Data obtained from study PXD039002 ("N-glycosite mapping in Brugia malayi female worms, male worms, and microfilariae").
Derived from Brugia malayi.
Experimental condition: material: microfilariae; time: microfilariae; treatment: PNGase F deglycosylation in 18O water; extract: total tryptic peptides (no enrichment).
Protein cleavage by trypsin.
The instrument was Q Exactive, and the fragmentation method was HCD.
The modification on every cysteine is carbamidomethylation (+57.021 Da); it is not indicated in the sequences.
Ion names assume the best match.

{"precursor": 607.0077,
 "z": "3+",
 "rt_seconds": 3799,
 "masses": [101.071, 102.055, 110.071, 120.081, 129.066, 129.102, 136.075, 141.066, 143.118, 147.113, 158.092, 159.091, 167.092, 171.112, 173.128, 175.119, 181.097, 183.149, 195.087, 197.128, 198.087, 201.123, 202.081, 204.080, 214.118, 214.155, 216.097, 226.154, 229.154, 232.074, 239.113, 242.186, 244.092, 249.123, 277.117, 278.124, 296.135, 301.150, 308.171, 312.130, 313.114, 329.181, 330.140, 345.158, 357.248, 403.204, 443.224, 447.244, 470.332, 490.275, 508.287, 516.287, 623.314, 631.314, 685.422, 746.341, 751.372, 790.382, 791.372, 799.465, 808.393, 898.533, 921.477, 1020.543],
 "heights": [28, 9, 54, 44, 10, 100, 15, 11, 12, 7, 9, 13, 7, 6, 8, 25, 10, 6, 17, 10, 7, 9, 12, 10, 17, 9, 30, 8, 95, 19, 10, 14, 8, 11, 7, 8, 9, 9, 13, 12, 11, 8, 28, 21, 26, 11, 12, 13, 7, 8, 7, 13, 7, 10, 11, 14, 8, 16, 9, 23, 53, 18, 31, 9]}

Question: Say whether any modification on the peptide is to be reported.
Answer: No reportable modification.

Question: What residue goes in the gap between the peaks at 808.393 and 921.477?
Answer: Between the peaks lies a gap of 113.084, matching leucine or isoleucine (L/I), for which the residue mass is 113.084.

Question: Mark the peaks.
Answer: {"229.154": "y2", "357.248": "y3", "470.332": "y4", "685.422": "y6", "799.465": "y7", "898.533": "y8", "171.112": "b2", "308.171": "b3", "508.287": "b5", "623.314": "b6", "751.372": "b7", "808.393": "b8", "921.477": "b9", "1020.543": "b10", "490.275": "b5-H2O", "790.382": "b8-H2O", "791.372": "b8-NH3", "143.118": "a2", "278.124": "GHT-H2O internal", "296.135": "GHT internal", "301.150": "VNS internal", "312.130": "NSQ-H2O internal", "329.181": "SQI internal", "330.140": "NSQ internal", "443.224": "NSQI internal", "101.071": "imm. Q", "110.071": "imm. H"}

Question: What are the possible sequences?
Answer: IGHTVDQGIVNSQIKPL 0.99